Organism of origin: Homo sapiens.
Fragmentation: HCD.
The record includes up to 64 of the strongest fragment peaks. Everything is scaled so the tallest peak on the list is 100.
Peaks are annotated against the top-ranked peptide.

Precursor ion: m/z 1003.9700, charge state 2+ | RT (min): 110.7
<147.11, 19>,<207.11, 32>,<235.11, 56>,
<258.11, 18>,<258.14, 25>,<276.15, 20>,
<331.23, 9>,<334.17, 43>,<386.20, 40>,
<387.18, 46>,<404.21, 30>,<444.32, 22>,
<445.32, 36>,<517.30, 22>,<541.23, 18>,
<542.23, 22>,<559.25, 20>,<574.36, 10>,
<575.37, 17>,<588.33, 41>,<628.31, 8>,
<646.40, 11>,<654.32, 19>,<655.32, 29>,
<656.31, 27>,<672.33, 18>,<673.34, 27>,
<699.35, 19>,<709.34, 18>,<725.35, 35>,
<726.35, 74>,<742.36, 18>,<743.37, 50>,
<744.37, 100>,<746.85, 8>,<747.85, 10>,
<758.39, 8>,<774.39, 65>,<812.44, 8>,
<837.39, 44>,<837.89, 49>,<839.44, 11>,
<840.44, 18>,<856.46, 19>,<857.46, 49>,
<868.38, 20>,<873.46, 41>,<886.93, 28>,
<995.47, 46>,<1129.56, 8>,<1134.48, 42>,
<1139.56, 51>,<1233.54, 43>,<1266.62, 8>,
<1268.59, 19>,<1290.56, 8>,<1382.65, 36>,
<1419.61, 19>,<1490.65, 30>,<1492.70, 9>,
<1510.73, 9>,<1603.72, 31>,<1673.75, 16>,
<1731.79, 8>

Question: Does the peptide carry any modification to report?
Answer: No.

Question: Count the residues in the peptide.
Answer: Its length is 17 residues.

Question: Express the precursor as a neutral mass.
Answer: 2005.925 Da, i.e. (m/z − 1.00728) × 2.

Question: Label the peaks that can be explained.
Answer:
m/z 147.11: y1
m/z 207.11: a2
m/z 235.11: b2
m/z 258.11: QE internal
m/z 258.14: y2-H2O
m/z 276.15: y2
m/z 334.17: b3
m/z 386.20: y3-H2O
m/z 387.18: y3-NH3
m/z 404.21: y3
m/z 517.30: y4
m/z 588.33: y5
m/z 699.35: y6-H2O
m/z 746.85: y13-H2O^2
m/z 774.39: y7
m/z 837.39: y14^2
m/z 837.89: y14^2 13C
m/z 868.38: b7
m/z 873.46: y8
m/z 886.93: y15^2
m/z 995.47: precursor-NH3^2
m/z 1134.48: b9
m/z 1139.56: y10
m/z 1233.54: b10
m/z 1268.59: y11
m/z 1290.56: b11
m/z 1382.65: y12
m/z 1419.61: b12
m/z 1490.65: b13
m/z 1492.70: y13-H2O
m/z 1603.72: b14
m/z 1673.75: y14
m/z 1731.79: b15

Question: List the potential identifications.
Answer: AYVYQNEHEVGEAIQEK
Match probability: 99%

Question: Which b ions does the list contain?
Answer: b2, b3, b7, b9, b10, b11, b12, b13, b14 and b15.